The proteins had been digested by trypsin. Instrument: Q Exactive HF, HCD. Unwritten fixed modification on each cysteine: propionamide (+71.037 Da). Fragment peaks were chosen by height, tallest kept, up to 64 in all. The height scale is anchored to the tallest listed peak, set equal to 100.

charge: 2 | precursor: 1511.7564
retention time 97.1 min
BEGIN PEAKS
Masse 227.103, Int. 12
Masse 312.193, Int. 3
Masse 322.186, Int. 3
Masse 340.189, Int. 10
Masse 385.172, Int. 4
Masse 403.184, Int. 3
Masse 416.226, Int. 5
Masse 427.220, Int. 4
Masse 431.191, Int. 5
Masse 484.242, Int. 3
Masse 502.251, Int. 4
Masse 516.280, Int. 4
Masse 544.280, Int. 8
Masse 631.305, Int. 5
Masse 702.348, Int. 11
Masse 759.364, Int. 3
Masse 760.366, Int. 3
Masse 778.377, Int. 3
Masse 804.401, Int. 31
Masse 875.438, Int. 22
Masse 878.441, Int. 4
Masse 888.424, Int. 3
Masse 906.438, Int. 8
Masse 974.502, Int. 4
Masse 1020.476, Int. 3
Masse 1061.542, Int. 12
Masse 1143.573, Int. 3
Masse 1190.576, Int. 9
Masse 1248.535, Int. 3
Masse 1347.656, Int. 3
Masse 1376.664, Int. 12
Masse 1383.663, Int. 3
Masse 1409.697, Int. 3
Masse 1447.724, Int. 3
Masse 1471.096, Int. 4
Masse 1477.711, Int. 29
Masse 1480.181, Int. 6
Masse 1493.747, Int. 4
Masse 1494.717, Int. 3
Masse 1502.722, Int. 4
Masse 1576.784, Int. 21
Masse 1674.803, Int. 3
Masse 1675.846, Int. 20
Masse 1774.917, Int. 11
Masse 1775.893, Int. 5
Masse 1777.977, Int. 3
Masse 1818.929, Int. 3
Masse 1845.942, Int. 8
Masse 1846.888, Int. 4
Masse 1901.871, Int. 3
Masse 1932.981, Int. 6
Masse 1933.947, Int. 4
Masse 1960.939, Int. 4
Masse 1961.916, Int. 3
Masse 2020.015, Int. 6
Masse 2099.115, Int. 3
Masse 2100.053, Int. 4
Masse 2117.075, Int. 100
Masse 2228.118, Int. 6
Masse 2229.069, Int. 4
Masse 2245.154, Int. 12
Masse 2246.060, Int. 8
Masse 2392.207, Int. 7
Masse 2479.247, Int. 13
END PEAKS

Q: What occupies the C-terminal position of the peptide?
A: R, arginine.

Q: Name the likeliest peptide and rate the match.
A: GFPEISFQPSSAVVVTWESVAPYQGPSR - 99%

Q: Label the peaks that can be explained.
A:
y4 416.226
y7 804.401
y8 875.438
y9 974.502
y10 1061.542
y11 1190.576
y12 1376.664
y13 1477.711
y14 1576.784
y15 1675.846
y16 1774.917
y17 1845.942
y18 1932.981
y19 2020.015
y20 2117.075
y21 2245.154
y22 2392.207
y26^2 1409.697
b4 431.191
b5 544.280
b6 631.305
b7 778.377
b8 906.438
b13 1347.656
b23 2479.247
y20-17 2100.053
y21-17 2228.118
b7-18 760.366
b8-18 888.424
a5 516.280
a8 878.441
parent-18^2 1502.722
internal-PE 227.103
internal-PEI 340.189
internal-PEIS 427.220
internal-PEISFQ 702.348

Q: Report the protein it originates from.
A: Nidogen-1 (NID1, P14543), residues 141 to 168.

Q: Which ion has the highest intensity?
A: For m/z 2117.075, the assignment is y20: the last 20 residues (PSSAVVVTWESVAPYQGPSR), charge 1+.

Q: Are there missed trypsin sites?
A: None were missed.